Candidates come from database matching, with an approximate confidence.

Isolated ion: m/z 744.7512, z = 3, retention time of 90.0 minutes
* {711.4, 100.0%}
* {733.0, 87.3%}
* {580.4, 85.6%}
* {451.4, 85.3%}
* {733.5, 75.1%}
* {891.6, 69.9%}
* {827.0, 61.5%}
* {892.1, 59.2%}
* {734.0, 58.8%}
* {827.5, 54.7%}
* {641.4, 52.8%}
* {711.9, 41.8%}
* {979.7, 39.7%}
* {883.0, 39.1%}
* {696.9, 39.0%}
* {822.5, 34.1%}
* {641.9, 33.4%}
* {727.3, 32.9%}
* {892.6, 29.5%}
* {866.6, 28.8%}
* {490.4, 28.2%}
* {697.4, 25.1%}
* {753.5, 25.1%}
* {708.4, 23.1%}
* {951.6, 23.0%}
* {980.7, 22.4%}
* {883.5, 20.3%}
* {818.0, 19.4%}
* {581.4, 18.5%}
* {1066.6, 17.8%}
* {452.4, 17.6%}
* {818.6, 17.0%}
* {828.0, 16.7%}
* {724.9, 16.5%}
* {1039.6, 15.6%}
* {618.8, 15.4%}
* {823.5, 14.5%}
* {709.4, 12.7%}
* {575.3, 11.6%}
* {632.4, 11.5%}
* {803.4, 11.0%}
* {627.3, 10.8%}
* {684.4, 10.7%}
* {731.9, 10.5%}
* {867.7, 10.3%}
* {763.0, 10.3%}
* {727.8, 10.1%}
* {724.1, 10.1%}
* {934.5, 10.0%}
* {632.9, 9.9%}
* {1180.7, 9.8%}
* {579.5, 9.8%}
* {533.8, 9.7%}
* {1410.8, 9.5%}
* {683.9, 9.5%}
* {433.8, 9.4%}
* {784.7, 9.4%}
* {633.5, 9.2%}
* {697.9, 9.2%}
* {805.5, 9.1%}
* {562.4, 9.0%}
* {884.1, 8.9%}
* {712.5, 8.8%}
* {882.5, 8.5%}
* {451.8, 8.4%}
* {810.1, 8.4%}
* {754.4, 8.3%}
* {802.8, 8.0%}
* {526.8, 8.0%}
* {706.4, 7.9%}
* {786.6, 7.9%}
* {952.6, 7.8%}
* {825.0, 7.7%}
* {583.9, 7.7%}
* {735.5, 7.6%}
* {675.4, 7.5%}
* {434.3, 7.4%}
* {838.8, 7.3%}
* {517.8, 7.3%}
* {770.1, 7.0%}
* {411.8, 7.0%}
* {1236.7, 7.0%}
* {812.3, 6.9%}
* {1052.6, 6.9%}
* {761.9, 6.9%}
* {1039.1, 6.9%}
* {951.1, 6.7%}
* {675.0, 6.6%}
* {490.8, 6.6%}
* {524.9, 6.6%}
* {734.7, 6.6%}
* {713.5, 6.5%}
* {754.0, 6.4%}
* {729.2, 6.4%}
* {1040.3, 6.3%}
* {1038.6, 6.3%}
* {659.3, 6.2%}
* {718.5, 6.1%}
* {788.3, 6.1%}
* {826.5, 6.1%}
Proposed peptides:
  (+304.21)-SFTILLSNTENQEK(+304.21) [very high, 99%]
Modified residues: a TMTpro tag on the N-terminus and a TMTpro tag on K14 | Chemical formula: C86[13C]14H164N20[15N]4O32 | Calculated monoisotopic mass: 2231.2295 Da | Error: +1.0 ppm | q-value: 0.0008 | Precursor neutral mass: 2231.232 Da | Order taken from the database: S1-I4
Peak assignments:
| m/z | ion |
|---|---|
| 411.8 | y4++ |
| 434.3 | y1-NH3 |
| 451.4 | y1 |
| 524.9 | b7-H2O++ |
| 526.8 | y6++ |
| 533.8 | b7++ |
| 562.4 | y2-H2O |
| 580.4 | y2 |
| 581.4 | y2 isotope |
| 583.9 | y7++ |
| 627.3 | y8++ |
| 632.4 | b9-H2O++ |
| 641.4 | b9++ |
| 675.0 | y9-H2O++ |
| 683.9 | y9++ |
| 696.9 | b10-H2O++ |
| 708.4 | y3 |
| 709.4 | y3 isotope |
| 735.5 | b4-H2O |
| 753.5 | b4 |
| 754.0 | b11-H2O++ |
| 763.0 | b11++ |
| 805.5 | y4-NH3 |
| 818.0 | b12-H2O++ |
| 822.5 | y4 |
| 823.5 | y4 isotope |
| 827.0 | b12++ |
| 866.6 | b5 |
| 867.7 | b5 isotope |
| 882.5 | b13-H2O++ |
| 891.6 | b13++ |
| 934.5 | y5-NH3 |
| 951.6 | y5 |
| 952.6 | y5 isotope |
| 979.7 | b6 |
| 980.7 | b6 isotope |
| 1052.6 | y6 |
| 1066.6 | b7 |
| 1180.7 | b8 |
| 1236.7 | y8-NH3 |
| 1410.8 | b10 |

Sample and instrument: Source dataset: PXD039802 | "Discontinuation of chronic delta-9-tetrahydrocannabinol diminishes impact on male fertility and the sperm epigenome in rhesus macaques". Organism of origin: Macaca mulatta. Proteolysis: trypsin. Measured on Orbitrap Fusion. Low-resolution MS/MS; allow 0.5 m/z on fragment masses.